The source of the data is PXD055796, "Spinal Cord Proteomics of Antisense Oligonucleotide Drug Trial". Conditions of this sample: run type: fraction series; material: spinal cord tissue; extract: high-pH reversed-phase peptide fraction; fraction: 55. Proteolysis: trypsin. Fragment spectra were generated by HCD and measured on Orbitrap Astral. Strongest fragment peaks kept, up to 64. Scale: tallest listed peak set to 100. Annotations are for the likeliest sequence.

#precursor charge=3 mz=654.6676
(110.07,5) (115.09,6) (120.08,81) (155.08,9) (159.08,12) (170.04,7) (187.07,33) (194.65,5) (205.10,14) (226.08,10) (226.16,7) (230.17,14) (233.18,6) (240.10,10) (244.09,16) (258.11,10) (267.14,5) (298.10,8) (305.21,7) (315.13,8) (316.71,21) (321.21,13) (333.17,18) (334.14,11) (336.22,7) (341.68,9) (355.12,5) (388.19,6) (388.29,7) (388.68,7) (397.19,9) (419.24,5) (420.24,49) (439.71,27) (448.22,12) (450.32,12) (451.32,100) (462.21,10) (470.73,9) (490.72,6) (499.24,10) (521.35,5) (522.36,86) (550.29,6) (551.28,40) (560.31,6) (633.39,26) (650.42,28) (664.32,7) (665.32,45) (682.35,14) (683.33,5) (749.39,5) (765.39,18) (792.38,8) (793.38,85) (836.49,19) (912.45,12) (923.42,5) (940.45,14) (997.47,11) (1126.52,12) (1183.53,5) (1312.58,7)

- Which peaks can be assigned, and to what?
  [(451.32, "y1"), (226.16, "y1++"), (522.36, "y2"), (650.42, "y3"), (836.49, "y5"), (420.24, "b1"), (551.28, "b2"), (665.32, "b3"), (793.38, "b4"), (940.45, "b5"), (997.47, "b6"), (1126.52, "b7"), (1183.53, "b8"), (1312.58, "b9"), (633.39, "y3-NH3"), (923.42, "b5-NH3"), (765.39, "a4"), (912.45, "a5"), (159.08, "internal GE-CO"), (187.07, "internal GE"), (205.10, "internal FG"), (226.08, "internal GEG-H2O"), (240.10, "internal EQ-H2O"), (244.09, "internal GEG"), (258.11, "internal EQ"), (315.13, "internal GEQ"), (334.14, "internal FGE"), (120.08, "imm(F)"), (305.21, "tag ion")]

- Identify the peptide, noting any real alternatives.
  [TMTpro]-DMNQFGEGEQAK[TMTpro] (confidence 0.99)

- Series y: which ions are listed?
  y1, y2, y3 and y5.

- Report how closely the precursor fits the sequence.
  Error 0.0 ppm vs. calculated m/z 654.6676.

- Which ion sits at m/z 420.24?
  Identity of m/z 420.24: b1 - the first residue (D), charge 1+.